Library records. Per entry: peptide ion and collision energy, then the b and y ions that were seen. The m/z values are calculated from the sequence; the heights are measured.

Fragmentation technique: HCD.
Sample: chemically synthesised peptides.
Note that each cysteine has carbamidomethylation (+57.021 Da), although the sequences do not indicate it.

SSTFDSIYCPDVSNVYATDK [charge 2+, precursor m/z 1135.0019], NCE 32
147.113 5 y1
175.071 1 b2
262.140 10 y2
276.119 7 b3
363.187 20 y3
423.187 7 b4
434.225 23 y4
538.214 16 b5
597.288 54 y5
625.246 15 b6
684.809 2 y12²⁺
696.356 12 y6
738.330 7 b7
810.399 13 y7
866.398 3 y15²⁺
897.431 30 y8
901.394 5 b8
996.500 18 y9
1111.527 7 y10
1208.579 100 y11
1368.610 44 y12
1531.673 52 y13
1644.757 7 y14
1731.789 4 y15

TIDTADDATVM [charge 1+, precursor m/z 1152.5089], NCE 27
215.139 22 b2
330.166 57 b3
431.214 56 b4
502.251 41 b5
617.278 64 b6
732.305 100 b7
803.342 83 b8
904.389 66 b9

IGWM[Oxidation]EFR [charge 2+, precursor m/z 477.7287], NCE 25
171.113 12 b2
175.119 8 y1
322.187 9 y2
357.192 4 b3
392.676 48 y5²⁺
421.187 10 y6²⁺
451.230 13 y3
504.228 3 b4
598.265 26 y4
633.270 1 b5
784.345 24 y5
841.366 100 y6

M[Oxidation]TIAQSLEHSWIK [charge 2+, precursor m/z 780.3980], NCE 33
147.113 35 y1
249.090 100 b2
260.197 24 y2
362.174 60 b3
433.212 15 b4
446.276 15 y3
533.308 26 y4
564.296 4 y9²⁺
599.814 8 y10²⁺
648.302 5 b6
656.356 13 y11²⁺
670.367 29 y5
706.880 5 y12²⁺
799.410 16 y6
912.494 17 y7
999.526 50 y8
1027.488 3 b9
1127.584 28 y9
1198.621 70 y10
1300.599 3 b11
1311.706 19 y11
1412.753 3 y12

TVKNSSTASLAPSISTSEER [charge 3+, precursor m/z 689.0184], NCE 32
175.119 6 y1
201.123 10 b2
304.162 6 y2
359.690 1 b7²⁺
395.209 4 b8²⁺
411.204 1 y7²⁺
433.204 1 y3
438.725 8 b9²⁺
443.261 1 b4
495.267 3 b10²⁺
503.246 42 y9²⁺
520.236 5 y4
530.293 2 b5
530.785 2 b11²⁺
538.765 4 y10²⁺
617.325 2 b6
621.284 10 y5
708.316 29 y6
718.373 2 b7
789.410 7 b8
821.400 14 y7
876.442 14 b9
908.432 17 y8
989.526 4 b10
1005.485 100 y9
1060.563 7 b11
1076.522 13 y10